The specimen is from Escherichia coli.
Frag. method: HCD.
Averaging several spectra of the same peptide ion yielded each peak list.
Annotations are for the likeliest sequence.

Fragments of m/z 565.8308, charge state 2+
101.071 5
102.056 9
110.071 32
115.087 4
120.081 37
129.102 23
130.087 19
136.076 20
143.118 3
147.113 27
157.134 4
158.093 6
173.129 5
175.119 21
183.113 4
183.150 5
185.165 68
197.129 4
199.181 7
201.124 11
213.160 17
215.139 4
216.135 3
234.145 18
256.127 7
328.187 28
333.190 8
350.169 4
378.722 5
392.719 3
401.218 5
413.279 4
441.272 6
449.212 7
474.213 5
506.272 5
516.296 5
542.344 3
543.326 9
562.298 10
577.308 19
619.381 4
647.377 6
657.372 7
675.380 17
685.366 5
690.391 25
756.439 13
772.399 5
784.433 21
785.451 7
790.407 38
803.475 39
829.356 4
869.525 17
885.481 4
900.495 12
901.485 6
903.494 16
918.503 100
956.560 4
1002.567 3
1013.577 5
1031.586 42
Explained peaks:
256.127: y2
506.272: y4
577.308: y5
690.391: y6
803.475: y7
918.503: y8
1031.586: y9
516.296: y9²⁺
213.160: b2
328.187: b3
441.272: b4
900.495: y8-H2O
901.485: y8-NH3
1013.577: y9-H2O
185.165: a2
413.279: a4
173.129: internal IS-CO
183.113: internal IS-H2O
201.124: internal IS
110.071: Imm-H
Assignment: VLDLIAHISK, carrying a sodium ion in place of a proton (+21.982 Da) at an undetermined site (almost certain)
Protein match: Glyceraldehyde-3-phosphate dehydrogenase A (gapA, P0A9B2)
Position in protein: 322-331
Organism: Escherichia coli